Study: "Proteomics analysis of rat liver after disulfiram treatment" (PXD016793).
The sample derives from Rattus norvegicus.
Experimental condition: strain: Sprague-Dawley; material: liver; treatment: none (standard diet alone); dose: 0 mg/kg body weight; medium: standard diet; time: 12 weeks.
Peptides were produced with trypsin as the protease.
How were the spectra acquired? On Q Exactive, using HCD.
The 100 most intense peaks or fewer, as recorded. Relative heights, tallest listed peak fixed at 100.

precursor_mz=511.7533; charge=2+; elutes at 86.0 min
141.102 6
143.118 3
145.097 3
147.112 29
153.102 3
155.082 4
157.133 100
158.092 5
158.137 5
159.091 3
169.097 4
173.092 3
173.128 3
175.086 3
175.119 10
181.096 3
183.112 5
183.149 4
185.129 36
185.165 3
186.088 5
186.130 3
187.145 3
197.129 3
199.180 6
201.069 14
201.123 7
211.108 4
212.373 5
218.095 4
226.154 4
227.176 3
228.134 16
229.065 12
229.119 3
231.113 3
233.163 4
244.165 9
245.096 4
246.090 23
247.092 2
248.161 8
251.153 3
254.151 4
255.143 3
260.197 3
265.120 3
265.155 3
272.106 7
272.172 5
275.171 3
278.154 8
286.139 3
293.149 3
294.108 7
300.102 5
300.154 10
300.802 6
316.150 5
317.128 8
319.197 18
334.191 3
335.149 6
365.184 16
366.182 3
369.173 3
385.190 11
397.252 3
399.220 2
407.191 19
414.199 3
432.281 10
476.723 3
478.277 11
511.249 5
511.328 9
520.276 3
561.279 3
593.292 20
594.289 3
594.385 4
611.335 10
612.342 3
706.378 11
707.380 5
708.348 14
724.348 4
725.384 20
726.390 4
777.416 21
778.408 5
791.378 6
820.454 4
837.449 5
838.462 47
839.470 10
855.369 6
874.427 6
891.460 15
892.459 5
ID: MNALDLSMK - near certain, 99%
Calculated monoisotopic mass: 1021.4936 Da
Precursor mass error: -1.6 ppm
Bonds covered: 7 of 8
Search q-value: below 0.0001
Protein: Heme oxygenase 2 (Hmox2, P23711)
Location: 205-213
Organism: Rattus norvegicus
Measured neutral mass: 1021.492 Da
Annotation: 147.11: y1 | 218.10: a2 | 229.07: b2-NH3 | 246.09: b2 | 247.09: b2 13C | 278.15: y2 | 300.10: b3-NH3 | 300.15: int(ALD) | 316.15: int(DLS) | 317.13: b3 | 365.18: y3 | 414.20: int(NALD) | 593.29: y5 | 706.38: y6 | 707.38: y6 13C | 777.42: y7 | 874.43: y8-NH3 | 891.46: y8 | 892.46: y8 13C